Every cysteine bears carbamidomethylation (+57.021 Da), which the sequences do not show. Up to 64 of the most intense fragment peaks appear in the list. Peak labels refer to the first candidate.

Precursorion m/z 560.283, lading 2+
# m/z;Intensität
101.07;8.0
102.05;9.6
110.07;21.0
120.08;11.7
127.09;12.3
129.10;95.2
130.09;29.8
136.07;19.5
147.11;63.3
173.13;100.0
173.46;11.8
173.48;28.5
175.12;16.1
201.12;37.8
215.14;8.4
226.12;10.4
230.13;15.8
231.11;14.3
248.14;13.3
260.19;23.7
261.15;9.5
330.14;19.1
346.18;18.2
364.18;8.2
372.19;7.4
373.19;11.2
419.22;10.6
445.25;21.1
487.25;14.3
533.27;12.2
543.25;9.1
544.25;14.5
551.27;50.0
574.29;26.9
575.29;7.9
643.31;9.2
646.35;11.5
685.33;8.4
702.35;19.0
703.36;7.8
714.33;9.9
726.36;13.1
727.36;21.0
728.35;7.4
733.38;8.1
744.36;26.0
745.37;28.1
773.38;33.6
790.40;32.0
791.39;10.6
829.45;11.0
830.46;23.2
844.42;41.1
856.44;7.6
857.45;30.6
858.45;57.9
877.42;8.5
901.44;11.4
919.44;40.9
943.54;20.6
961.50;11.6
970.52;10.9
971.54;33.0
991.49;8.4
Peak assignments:
y1 +R 175.12
y3 +GN 346.18
y4 +V 445.25
y5 +E 574.29
y6 +Q 702.35
y7 +A 773.38
y8 +A 844.42
y9 +F 991.49
y6-NH3 685.33
y9-H2O(2+) 487.25
b3-NH3 330.14
a1 101.07
a2 248.14
precursor-H2O(2+) 551.27
imm(E) 102.05
imm(F) 120.08
Peptide: QFAAQEVGNR (very high, 99%)
Explained intensity: 24%
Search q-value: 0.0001
Residues whose order the peaks leave open: G8-N9

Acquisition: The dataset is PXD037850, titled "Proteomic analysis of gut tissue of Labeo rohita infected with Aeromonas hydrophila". Species: Labeo rohita. Sample conditions: material: intestine tissue; treatment: vehicle (PBS injection); time: 48 hours post infection. Protease used: trypsin. Spectra were recorded on Orbitrap Fusion using HCD fragmentation.